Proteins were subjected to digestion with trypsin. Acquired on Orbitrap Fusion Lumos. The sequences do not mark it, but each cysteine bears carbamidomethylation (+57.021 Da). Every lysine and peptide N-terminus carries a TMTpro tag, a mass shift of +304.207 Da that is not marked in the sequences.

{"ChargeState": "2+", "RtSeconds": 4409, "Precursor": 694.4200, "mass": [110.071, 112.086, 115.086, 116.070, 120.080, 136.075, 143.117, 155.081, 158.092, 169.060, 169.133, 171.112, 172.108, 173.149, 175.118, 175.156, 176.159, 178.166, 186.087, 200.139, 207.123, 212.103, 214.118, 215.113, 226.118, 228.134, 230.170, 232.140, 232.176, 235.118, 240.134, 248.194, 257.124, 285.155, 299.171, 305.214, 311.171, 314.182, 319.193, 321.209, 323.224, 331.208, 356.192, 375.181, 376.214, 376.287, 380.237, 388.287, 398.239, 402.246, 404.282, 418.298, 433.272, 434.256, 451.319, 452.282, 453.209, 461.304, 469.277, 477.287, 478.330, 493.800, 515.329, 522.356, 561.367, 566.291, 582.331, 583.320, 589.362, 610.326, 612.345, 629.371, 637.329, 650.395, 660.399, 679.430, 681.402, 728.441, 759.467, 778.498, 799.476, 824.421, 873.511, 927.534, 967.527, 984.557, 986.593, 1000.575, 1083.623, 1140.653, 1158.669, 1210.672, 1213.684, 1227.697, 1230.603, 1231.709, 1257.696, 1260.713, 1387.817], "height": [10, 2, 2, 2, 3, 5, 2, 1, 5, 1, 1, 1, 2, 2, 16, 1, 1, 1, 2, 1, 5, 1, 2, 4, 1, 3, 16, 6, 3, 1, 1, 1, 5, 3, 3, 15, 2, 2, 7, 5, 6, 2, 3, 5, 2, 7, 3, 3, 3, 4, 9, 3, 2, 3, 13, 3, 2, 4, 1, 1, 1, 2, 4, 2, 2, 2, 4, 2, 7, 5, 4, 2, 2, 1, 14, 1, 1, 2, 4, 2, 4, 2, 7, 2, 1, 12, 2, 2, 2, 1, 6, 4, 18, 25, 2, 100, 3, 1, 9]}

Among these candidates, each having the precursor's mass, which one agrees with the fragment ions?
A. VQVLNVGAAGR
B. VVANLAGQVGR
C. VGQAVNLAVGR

Answer: C (VGQAVNLAVGR).

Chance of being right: 99%
Fragment assignments:
y1	175.118
y2	232.140
y3	331.208
y4	402.246
y5	515.329
y6	629.371
y7	728.441
y8	799.476
y9	927.534
y10	984.557
b1	404.282
b2	461.304
b3	589.362
b4	660.399
b5	759.467
b6	873.511
b7	986.593
y1-17	158.092
y2-17	215.113
y3-17	314.182
y6-17	612.345
y10-17	967.527
a1	376.287
a3	561.367
int. AVG	228.134
int. GQA	257.124
int. AVN	285.155
int. QAV	299.171
int. GQAV	356.192
int. AVNL	398.239
imm R-17	112.086
intact tag	305.214